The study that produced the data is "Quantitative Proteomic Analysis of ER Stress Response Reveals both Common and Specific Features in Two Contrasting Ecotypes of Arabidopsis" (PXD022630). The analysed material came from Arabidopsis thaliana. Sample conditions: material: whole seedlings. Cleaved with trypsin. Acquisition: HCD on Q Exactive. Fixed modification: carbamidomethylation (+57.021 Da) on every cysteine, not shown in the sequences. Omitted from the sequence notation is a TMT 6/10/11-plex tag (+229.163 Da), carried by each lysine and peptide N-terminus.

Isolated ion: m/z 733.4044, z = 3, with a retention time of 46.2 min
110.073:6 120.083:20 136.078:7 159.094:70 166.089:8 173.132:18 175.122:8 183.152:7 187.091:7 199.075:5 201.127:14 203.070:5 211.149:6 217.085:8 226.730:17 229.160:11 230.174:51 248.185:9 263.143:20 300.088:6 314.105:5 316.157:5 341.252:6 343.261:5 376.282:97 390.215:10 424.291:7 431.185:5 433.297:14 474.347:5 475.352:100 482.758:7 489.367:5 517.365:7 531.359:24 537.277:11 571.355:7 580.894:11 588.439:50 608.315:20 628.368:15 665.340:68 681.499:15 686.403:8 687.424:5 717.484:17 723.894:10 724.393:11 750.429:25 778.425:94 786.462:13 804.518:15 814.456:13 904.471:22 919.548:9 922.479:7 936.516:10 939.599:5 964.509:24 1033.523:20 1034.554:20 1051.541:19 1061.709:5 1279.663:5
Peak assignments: 376.28 [y1+ +K] | 475.35 [y2+ +V] | 588.44 [y3+ +I] | 717.48 [y4+ +E] | 804.52 [y5+ +S] | 919.55 [y6+ +D] | 537.28 [b2+ +CF] | 608.32 [b3+ +A] | 665.34 [b4+ +G] | 778.43 [b5+ +L] | 964.51 [b6+ +W] | 1051.54 [b7+ +S] | 1279.66 [b9+ +LD] | 1033.52 [b7-H2O+] | 750.43 [a5+] | 936.52 [a6+] | 173.13 [internal-SL-CO] | 199.08 [internal-SE-H2O] | 201.13 [internal-SL] | 203.07 [internal-DS] | 217.09 [internal-SE] | 316.16 [internal-SLD] | 431.19 [internal-SLDD] | 120.08 [imm. F] | 159.09 [imm. W] | 230.17 [whole tag]
Best match: CFAGLWSLDDSEIVK - 0.99
Modifications: only the fixed ones | Elemental formula: C94[13C]8H158N20[15N]2O29S | Theoretical neutral mass: 2197.1495 Da | Matched intensity: 68% | Bond coverage: 12 of 14 | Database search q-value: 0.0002 | Observed mass: 2197.191 Da | Order taken from the database: C1-F2, L8-D9